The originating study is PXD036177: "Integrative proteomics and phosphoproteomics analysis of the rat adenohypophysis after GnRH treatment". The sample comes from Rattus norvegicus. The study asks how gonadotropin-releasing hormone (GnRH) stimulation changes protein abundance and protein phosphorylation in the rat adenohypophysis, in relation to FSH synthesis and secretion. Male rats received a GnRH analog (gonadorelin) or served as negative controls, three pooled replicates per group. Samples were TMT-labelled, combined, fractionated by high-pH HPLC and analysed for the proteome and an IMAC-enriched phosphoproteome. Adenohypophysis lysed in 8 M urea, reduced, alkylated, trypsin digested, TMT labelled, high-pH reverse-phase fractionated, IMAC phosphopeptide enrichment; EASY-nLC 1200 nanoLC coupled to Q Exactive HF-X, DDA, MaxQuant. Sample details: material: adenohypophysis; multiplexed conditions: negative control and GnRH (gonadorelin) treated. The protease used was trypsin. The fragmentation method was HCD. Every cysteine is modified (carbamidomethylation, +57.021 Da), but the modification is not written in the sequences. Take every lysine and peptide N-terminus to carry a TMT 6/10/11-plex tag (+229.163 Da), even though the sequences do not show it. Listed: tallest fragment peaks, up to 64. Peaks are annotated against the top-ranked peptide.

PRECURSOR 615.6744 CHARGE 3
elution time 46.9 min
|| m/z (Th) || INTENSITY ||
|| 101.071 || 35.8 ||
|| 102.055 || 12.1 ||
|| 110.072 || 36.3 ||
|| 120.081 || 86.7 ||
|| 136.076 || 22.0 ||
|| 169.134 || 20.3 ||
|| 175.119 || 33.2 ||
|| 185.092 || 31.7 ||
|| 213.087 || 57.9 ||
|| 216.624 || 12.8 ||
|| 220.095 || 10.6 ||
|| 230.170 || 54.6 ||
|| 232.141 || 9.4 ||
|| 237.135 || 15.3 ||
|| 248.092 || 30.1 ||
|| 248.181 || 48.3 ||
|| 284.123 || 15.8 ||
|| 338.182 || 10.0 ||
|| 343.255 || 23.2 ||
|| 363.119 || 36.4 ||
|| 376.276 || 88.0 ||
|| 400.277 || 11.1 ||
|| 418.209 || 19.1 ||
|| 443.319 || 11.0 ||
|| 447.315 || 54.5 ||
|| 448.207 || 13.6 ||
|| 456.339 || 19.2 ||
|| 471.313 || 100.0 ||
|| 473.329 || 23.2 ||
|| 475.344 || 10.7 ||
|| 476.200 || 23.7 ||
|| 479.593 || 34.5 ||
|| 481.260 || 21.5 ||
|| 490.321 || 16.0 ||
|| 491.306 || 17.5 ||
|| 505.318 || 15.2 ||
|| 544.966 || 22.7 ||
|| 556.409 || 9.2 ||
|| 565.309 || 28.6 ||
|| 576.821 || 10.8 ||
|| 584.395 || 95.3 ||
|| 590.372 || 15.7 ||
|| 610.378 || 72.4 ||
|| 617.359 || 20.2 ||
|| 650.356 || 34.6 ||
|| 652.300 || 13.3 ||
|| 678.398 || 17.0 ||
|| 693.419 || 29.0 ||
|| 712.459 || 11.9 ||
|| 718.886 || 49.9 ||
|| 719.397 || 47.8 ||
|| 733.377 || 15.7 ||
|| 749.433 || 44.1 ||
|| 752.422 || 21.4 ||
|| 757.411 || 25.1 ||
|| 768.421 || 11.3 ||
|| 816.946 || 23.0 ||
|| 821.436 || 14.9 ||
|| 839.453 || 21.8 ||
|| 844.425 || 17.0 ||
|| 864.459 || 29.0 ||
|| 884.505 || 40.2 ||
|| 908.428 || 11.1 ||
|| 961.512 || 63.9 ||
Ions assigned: 101.07: imm Q, 136.08: imm Y, 175.12: y1, 230.17: cleaved tag, 284.12: int. PDA, 338.18: y2, 343.26: b1, 400.28: b2, 443.32: a3, 471.31: b3, 481.26: y8^2+, 565.31: y4, 584.40: b4, 678.40: y5, 712.46: b5, 749.43: y6, 864.46: y7, 884.51: b7, 961.51: y8
Possible sequences: {"LGALQGDPDALNLYR": 0.99}
PTMs: only the fixed ones; Theoretical neutral mass: 1843.9995 Da; Mass error: +1.0 ppm; Share of listed intensity explained: 35%; Bonds covered: 12 of 14; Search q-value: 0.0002; Protein: Vacuolar protein sorting-associated protein 18 homolog (Vps18, F7F0E9); Protein positions: 503-517; Organism: Rattus norvegicus